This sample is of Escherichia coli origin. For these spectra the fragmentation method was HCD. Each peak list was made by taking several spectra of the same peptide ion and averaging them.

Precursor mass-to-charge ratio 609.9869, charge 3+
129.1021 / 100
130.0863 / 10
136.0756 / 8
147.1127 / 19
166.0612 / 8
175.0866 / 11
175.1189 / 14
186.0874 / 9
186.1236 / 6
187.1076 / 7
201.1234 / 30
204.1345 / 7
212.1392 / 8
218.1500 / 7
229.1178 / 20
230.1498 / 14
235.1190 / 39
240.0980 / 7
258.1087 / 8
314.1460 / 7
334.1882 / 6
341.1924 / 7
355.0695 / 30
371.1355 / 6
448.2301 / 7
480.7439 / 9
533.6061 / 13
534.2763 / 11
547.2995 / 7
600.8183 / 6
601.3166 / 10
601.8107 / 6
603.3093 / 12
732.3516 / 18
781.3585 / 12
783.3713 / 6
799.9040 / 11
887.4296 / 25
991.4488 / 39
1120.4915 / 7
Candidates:
1. TKPHVNVGTIGHV[Dioxidation]DHGK (0.90)
Modifications: dioxidation on V13
Molecular formula: C78H126N26O25
Explained intensity: 36%
Order not shown by the fragments: T1-K2, P3-I10, G11-D14
Interpreted peaks:
m/z 147.1127: y1
m/z 204.1345: y2
m/z 341.1924: y3
m/z 781.3585: y7
m/z 799.9040: y15²⁺
m/z 533.6061: y15³⁺
m/z 230.1498: b2
m/z 129.1021: y1-H2O
m/z 130.0863: y1-NH3
m/z 186.1236: y2-H2O
m/z 187.1076: y2-NH3
m/z 212.1392: b2-H2O